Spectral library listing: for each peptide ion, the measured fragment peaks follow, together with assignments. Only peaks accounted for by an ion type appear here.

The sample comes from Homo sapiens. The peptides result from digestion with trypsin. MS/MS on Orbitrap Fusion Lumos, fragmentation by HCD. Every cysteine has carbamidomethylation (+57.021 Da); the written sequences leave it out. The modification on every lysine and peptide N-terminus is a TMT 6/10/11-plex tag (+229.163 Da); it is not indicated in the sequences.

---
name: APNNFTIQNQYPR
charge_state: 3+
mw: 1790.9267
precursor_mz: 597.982
mz_array: [120.080,136.075,175.118,230.170,243.108,255.145,272.171,273.212,301.207,326.146,371.169,398.259,435.237,484.312,512.303,546.272,563.292,609.319,626.346,660.313,677.337,745.420,773.414,788.373,805.396,846.472,856.454,874.463,918.481,1002.502,1019.527]
intensity_array: [0.728,0.089,0.138,0.365,0.070,0.182,0.310,0.073,0.575,0.042,0.041,0.042,0.144,0.044,0.493,0.057,0.102,0.060,1.000,0.071,0.307,0.111,0.200,0.191,0.593,0.051,0.189,0.201,0.380,0.056,0.427]
annotation: ["imm F","imm Y","y(1)","cleaved tag","int. QN","y(2)-NH3","y(2)","a(1)","b(1)","int. PNN","int. QNQ","b(2)","y(3)","a(3)","b(3)","y(4)-NH3","y(4)","b(4)-NH3","b(4)","y(5)-NH3","y(5)","a(5)","b(5)","y(6)-NH3","y(6)","a(6)","b(6)-H2O","b(6)","y(7)","y(8)-NH3","y(8)"]
Chance of being right: 0.99